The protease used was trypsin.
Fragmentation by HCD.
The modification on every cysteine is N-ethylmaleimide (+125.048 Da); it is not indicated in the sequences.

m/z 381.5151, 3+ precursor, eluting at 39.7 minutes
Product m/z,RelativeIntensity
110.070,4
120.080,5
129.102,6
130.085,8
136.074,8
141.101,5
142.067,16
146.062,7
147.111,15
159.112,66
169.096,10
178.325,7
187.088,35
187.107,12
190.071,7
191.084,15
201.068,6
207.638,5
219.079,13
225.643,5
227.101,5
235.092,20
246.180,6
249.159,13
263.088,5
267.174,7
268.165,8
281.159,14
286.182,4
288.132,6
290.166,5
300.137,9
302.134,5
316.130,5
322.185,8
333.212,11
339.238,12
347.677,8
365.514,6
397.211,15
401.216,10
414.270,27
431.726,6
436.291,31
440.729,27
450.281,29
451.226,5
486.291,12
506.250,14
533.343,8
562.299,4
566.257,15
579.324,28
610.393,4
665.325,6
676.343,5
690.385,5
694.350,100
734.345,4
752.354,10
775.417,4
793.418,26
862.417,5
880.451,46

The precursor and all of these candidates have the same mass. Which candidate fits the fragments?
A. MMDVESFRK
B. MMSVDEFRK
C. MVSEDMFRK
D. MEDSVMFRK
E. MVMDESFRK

B, peptide MMSVDEFRK. b and y ions matched in the spectrum: 7 for A, 13 for B, 4 for C, 4 for D and 4 for E.

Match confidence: 99%
Identified fragments: 120.08 is F immonium, 129.10 is y1-H2O, 130.09 is y1-NH3, 147.11 is y1, 159.11 is internal-SV-CO, 169.10 is internal-SV-H2O, 187.11 is internal-SV, 191.08 is internal-MS-CO, 201.07 is internal-MS-H2O, 219.08 is internal-MS, 225.64 is y3^2, 235.09 is a2, 263.09 is b2, 281.16 is y4-H2O^2, 290.17 is y4^2, 302.13 is internal-SVD, 347.68 is y5^2, 397.21 is y6^2, 431.73 is y7-H2O^2, 440.73 is y7^2, 450.28 is y3, 506.25 is y8^2, 562.30 is y4-NH3, 579.32 is y4, 676.34 is y5-H2O, 694.35 is y5, 793.42 is y6, 880.45 is y7
Looks chimeric with: KPLPPPVPAVK/3 at m/z 381.58, with 246.18 is y2, 339.24 is b3, 414.27 is y4, 436.29 is b4, 533.34 is b5, 610.39 is y6